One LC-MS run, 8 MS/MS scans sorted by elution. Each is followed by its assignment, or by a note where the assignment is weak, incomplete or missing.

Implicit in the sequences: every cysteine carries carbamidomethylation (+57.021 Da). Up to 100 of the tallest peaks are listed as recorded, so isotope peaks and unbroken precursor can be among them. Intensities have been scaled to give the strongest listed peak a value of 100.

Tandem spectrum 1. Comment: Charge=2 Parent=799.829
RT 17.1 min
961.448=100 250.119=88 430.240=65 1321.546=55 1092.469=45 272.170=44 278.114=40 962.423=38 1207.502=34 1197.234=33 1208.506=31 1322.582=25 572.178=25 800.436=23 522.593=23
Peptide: NYNDMSTNNDGTPR
ID confidence: 0.90
Alternative assignments: none found
Labelled peaks: 272.170 (y2), 430.240 (y4), 1092.469 (y10), 1207.502 (y11), 1321.546 (y12), 278.114 (b2), 250.119 (a2), 1208.506 (y11 iso1)

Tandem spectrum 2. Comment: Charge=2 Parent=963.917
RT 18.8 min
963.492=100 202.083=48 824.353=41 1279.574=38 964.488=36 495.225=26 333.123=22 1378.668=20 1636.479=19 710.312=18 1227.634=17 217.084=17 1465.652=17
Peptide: SNMESVNNNINNTTCSK
ID confidence: 0.90
Alternative assignments: none found
Labelled peaks: 495.225 (y4), 710.312 (y6), 824.353 (y7), 1279.574 (y11), 1465.652 (y13), 202.083 (b2), 333.123 (b3), 217.084 (internal-ES)

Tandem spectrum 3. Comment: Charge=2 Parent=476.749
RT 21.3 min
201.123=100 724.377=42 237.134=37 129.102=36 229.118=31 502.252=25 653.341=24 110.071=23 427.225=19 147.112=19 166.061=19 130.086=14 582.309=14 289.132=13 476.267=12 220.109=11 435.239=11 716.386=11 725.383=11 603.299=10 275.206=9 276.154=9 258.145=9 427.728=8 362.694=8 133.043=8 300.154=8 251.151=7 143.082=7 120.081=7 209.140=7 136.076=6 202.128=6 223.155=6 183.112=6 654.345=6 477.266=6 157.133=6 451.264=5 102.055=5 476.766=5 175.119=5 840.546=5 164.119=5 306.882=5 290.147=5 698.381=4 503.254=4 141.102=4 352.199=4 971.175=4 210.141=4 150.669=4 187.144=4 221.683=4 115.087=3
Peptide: DLAAFCKK
ID confidence: 0.99
Alternative assignments: none found
Labelled peaks: 147.112 (y1), 275.206 (y2), 435.239 (y3), 582.309 (y4), 653.341 (y5), 724.377 (y6), 362.694 (y6(2+)), 229.118 (b2), 300.154 (b3), 129.102 (y1-H2O), 130.086 (y1-NH3), 201.123 (a2), 115.087 (internal-AA-CO), 143.082 (internal-AA), 289.132 (internal-CK), 290.147 (internal-AAF), 120.081 (Imm-F), 133.043 (Imm-C(cam)), 202.128 (a2 iso1), 654.345 (y5 iso1), 725.383 (y6 iso1)

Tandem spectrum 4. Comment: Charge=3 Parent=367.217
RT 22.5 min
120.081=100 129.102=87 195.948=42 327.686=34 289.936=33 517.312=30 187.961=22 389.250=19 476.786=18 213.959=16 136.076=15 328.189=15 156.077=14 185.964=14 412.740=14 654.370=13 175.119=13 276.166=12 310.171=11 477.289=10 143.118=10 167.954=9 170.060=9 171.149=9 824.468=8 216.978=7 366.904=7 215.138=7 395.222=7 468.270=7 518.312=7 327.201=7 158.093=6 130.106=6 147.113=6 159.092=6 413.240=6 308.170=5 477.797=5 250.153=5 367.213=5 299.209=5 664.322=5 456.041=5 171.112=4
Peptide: FKGLHQITR
ID confidence: 0.99
Alternative assignments: none found
Labelled peaks: 175.119 (y1), 389.250 (y3), 517.312 (y4), 654.370 (y5), 327.686 (y5(2+)), 476.786 (y8(2+)), 276.166 (b2), 824.468 (b7), 412.740 (b7(2+)), 158.093 (y1-NH3), 250.153 (y4-H2O(2+)), 468.270 (y8-NH3(2+)), 367.213 (p(3+)), 143.118 (internal-GL-CO), 171.112 (internal-GL), 215.138 (internal-IT), 299.209 (internal-KGL), 308.170 (internal-GLH), 120.081 (Imm-F), 328.189 (y5(2+) iso1), 413.240 (b7(2+) iso1), 477.289 (y8(2+) iso1), 518.312 (y4 iso1)

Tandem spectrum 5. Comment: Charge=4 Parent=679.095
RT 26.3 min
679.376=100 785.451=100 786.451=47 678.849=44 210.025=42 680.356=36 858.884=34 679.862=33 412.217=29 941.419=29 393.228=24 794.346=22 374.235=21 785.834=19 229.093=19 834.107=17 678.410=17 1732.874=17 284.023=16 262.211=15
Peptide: KKEEGMDNTINNNNNIVPTNVVQK
ID confidence: 0.60
Alternative assignments: another sequence or form (prob. 0.40)
Labelled peaks: 374.235 (y3), 785.451 (y7), 393.228 (y7(2+)), 858.884 (b15(2+)), 229.093 (internal-NN), 412.217 (internal-VPTN), 786.451 (y7 iso1)

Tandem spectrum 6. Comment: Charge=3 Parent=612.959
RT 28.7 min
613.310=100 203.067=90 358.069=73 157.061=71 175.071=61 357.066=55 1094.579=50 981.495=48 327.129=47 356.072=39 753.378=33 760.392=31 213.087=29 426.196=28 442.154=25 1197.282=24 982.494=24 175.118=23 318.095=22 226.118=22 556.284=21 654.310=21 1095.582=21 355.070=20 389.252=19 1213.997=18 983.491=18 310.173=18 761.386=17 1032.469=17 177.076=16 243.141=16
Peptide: SDDPDNVLDLNSYNKK
ID confidence: 0.90
Alternative assignments: none found
Labelled peaks: 389.252 (y3), 753.378 (y6), 981.495 (y8), 1094.579 (y9), 760.392 (y13(2+)), 203.067 (b2), 318.095 (b3), 175.071 (a2), 327.129 (internal-PDN), 426.196 (internal-PDNV), 442.154 (internal-DPDN), 654.310 (internal-PDNVLD), 982.494 (y8 iso1), 983.491 (y8 iso2), 1095.582 (y9 iso1)

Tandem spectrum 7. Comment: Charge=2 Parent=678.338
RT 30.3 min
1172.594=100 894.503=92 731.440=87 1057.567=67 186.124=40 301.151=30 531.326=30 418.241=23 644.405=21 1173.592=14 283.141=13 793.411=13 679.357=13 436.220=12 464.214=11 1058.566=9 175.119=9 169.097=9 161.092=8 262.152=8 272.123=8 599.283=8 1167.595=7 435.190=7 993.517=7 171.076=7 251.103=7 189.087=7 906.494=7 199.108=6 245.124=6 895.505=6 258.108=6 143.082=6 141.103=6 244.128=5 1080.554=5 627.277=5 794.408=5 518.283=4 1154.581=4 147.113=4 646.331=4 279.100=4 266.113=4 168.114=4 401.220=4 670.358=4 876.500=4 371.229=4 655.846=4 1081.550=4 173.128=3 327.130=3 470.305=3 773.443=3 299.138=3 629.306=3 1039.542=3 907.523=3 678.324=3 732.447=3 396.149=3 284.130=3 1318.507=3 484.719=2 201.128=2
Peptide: STSSSIFQEELK
ID confidence: 0.90
Alternative assignments: none found
Labelled peaks: 147.113 (y1), 518.283 (y4), 793.411 (y6), 906.494 (y7), 993.517 (y8), 1080.554 (y9), 1167.595 (y10), 189.087 (b2), 371.229 (y3-H2O), 629.306 (y5-NH3), 171.076 (b2-H2O), 258.108 (b3-H2O), 161.092 (a2), 794.408 (y6 iso1), 1081.550 (y9 iso1)

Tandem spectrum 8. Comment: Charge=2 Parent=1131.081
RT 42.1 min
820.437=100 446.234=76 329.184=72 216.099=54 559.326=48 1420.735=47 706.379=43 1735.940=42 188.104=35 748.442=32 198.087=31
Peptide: NTLAQSGGLGSNDLINFLNQGK
ID confidence: 0.90
Alternative assignments: none found
Labelled peaks: 446.234 (y4), 559.326 (y5), 706.379 (y6), 820.437 (y7), 216.099 (b2), 329.184 (b3), 198.087 (b2-H2O), 188.104 (a2)

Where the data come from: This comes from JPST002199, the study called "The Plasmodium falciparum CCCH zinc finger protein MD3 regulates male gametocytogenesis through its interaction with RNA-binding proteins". BioID proximity labelling in gametocytes, streptavidin enrichment of biotinylated proteins, then LC-MS/MS proteomics. Peptides were produced with trypsin as the protease. How were the ions fragmented? By HCD.